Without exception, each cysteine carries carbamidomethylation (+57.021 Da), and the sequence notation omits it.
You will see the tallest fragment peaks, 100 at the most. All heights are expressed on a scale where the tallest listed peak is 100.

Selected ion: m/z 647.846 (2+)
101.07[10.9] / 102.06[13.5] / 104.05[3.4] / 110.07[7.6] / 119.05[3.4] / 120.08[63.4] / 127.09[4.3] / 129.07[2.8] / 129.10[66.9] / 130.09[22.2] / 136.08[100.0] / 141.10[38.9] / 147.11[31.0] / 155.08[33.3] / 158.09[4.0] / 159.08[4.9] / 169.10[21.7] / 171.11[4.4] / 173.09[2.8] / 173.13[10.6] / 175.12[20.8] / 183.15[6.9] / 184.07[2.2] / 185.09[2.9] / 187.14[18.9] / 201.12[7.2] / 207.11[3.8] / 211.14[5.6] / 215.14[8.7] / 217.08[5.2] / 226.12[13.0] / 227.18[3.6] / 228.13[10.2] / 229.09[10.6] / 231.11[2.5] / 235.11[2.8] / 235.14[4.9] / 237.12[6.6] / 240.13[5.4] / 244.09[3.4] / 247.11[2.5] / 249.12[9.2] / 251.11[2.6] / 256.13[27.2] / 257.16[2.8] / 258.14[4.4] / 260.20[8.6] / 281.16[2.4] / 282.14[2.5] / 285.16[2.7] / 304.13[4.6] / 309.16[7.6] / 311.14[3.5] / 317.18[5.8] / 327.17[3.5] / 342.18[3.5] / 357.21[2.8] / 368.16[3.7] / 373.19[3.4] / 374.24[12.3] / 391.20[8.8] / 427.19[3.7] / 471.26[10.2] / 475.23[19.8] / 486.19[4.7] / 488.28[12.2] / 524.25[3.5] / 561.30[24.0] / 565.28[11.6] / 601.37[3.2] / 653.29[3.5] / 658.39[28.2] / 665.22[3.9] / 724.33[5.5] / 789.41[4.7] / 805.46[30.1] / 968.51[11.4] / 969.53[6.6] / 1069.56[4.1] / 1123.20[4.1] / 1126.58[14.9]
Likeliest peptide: APGTYFGLNNLK
Certainty: 99%
PTMs: none; Calculated mass: 1293.6717 Da; Bond coverage: 10 of 11; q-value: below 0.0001; Measured neutral mass: 1293.677 Da
Labelled peaks: 120.08 (F immonium) | 127.09 (int. PG-CO) | 129.10 (y1-H2O) | 130.09 (y1-NH3) | 136.08 (Y immonium) | 141.10 (a2) | 147.11 (y1) | 155.08 (int. PG) | 159.08 (int. GT) | 169.10 (b2) | 171.11 (int. GL) | 226.12 (b3) | 228.13 (int. LN) | 229.09 (int. NN) | 256.13 (int. PGT) | 260.20 (y2) | 285.16 (int. GLN) | 309.16 (b4-H2O) | 311.14 (int. YF) | 327.17 (b4) | 342.18 (int. LNN) | 357.21 (y3-NH3) | 368.16 (int. YFG) | 374.24 (y3) | 471.26 (y4-NH3) | 488.28 (y4) | 601.37 (y5) | 658.39 (y6) | 789.41 (b8-H2O) | 805.46 (y7) | 968.51 (y8) | 1069.56 (y9) | 1126.58 (y10)

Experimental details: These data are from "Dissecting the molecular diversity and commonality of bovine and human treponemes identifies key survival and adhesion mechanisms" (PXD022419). Sample conditions: material: cell pellet. Digestion was done with trypsin. The spectra were recorded on Q Exactive.